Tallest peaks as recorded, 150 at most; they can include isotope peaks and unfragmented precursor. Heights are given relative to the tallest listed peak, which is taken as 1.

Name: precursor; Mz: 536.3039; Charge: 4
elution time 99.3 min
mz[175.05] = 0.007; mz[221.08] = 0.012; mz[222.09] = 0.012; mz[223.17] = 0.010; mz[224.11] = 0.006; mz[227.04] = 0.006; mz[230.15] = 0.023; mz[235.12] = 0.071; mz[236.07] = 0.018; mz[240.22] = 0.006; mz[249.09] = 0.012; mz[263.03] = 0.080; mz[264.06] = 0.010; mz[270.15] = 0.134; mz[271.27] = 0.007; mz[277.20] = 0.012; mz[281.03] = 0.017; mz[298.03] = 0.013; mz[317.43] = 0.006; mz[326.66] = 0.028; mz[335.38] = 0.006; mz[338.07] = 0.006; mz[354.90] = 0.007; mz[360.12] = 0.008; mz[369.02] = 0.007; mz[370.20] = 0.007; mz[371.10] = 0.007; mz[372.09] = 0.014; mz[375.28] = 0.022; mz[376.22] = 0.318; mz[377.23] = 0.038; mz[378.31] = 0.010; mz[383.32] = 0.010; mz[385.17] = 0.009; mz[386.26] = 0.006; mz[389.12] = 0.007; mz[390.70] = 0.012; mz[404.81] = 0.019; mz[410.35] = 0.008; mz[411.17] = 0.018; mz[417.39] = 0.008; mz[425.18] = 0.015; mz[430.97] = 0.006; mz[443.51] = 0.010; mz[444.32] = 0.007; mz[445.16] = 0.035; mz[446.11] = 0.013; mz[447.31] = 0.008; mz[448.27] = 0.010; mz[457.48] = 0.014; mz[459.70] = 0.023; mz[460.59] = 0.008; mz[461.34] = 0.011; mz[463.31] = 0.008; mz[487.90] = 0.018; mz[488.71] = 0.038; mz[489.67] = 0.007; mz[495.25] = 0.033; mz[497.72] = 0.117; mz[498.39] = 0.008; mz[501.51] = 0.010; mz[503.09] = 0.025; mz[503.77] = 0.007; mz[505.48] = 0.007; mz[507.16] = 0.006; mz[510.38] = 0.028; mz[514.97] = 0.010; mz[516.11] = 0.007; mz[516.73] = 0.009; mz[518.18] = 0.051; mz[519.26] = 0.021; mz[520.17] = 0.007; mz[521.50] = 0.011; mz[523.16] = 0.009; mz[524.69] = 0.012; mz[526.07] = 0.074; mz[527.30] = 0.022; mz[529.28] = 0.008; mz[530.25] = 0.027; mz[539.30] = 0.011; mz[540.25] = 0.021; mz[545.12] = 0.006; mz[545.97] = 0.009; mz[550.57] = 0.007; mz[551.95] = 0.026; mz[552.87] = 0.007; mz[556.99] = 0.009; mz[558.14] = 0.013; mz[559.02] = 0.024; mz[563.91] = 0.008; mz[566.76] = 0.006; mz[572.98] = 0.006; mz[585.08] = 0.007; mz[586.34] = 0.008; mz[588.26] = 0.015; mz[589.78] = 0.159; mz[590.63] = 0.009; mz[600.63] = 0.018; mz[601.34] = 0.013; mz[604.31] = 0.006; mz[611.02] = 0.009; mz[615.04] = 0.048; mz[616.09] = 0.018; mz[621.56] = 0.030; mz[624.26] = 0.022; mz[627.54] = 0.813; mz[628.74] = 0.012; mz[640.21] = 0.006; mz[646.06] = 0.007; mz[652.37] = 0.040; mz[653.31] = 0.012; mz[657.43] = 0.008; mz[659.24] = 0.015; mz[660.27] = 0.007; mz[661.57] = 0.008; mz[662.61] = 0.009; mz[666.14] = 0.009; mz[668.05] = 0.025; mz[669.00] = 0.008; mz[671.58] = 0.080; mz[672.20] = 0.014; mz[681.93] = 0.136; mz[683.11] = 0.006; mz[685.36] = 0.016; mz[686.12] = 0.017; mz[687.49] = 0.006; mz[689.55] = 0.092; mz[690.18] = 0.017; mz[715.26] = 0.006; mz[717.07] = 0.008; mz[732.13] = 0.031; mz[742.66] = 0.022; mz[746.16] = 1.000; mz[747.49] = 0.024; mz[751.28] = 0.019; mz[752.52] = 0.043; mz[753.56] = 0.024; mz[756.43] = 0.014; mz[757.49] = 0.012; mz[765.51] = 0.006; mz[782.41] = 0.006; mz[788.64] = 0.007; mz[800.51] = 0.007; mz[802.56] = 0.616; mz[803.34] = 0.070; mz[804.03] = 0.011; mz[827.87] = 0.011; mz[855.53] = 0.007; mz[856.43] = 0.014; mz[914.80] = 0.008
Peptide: VYLLYRPGHYDILYK(+229.16) (very strong, 99%)
Elemental formula: C102[13C]4H157N22[15N]O24 | Mass error: -0.5 ppm | Matched intensity: 64% | Bonds covered: 5 of 14 | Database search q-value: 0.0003 | Protein match: Ubiquitin thioesterase OTUB1 (OTUB1, Q96FW1) | Residues: 257-271 | Species: Homo sapiens | Stretches of unproven order: L3-R6, P7-D11, Y14-K15
Fragment annotation: y2²⁺ = 270.15 | y9²⁺ = 668.05 | y13³⁺ = 627.54 | y14³⁺ = 681.93 | b2 = 263.03 | b11²⁺ = 689.55 | b13²⁺ = 802.56 | y4-H2O = 747.49 | a2 = 235.12 | y1 or b3 = 376.22 | y10³⁺ or b12³⁺ = 497.72 | y12³⁺ or b14³⁺ = 589.78 | y10²⁺ or b12²⁺ = 746.16

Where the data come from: The material is from Homo sapiens. Cleaved with trypsin. Tandem mass spectra were obtained on Orbitrap Fusion Lumos by means of CID fragmentation. Low-resolution MS/MS; allow 0.5 m/z on fragment masses.